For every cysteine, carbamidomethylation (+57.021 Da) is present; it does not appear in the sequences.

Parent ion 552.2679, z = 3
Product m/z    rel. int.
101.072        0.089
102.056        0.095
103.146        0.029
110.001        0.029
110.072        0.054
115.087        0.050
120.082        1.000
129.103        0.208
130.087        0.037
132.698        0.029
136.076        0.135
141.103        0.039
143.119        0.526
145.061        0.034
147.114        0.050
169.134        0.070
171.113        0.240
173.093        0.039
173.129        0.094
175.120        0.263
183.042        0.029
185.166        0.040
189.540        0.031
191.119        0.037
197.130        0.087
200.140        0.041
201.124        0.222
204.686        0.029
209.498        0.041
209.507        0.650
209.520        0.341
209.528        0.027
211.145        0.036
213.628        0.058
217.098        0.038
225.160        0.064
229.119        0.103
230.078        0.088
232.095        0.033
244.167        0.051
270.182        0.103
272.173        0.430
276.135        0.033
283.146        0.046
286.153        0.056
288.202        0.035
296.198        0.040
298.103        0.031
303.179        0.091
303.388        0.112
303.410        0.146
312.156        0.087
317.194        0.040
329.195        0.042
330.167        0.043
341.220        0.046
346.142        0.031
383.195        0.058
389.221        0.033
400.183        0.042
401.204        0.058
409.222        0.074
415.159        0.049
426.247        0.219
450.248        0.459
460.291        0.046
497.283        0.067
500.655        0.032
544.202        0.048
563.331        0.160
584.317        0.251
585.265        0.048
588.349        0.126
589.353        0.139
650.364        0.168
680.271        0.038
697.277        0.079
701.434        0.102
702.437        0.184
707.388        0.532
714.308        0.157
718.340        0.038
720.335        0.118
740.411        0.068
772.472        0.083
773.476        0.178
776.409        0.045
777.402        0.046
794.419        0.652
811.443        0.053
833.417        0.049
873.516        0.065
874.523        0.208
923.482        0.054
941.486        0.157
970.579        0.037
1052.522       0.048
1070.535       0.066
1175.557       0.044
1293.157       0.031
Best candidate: AVNDGQEFSGSIFQR
Reliability: 0.99
Modified residues: none | Elemental formula: C71H107N21O25 | Precursor mass error: +4.3 ppm | Explained intensity: 48% | Bonds covered: 11 of 14 | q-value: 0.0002 | Source protein: Voltage-dependent anion-selective channel (porin, Q94920) | Protein's organism: Drosophila melanogaster | Neutral mass: 1653.782 Da
Peak annotations: {"imm(Q)": 101.072, "imm(E)": 102.056, "imm(F)": 120.082, "a(2)": 143.119, "SG internal": 145.061, "b(2)": 171.113, "SI-CO internal": 173.129, "y(1)": 175.120, "SI internal": 201.124, "ND internal": 230.078, "SGS internal": 232.095, "FQ internal": 276.135, "y(2)-NH3": 286.153, "y(2)": 303.179, "IFQ internal": 389.221, "b(4)": 400.183, "NDGQ internal": 415.159, "y(3)": 450.248, "y(4)": 563.331, "b(6)": 585.265, "y(5)": 650.364, "b(7)-NH3": 697.277, "y(6)": 707.388, "b(7)": 714.308, "y(7)-H2O": 776.409, "y(7)": 794.419, "y(8)-H2O": 923.482, "y(8)": 941.486, "y(9)-H2O": 1052.522, "y(9)": 1070.535}

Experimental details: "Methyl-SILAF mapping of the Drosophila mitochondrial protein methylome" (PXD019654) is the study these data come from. In terms of species, the sample is from Drosophila melanogaster. Cleaved with trypsin. Peptides were fragmented with HCD.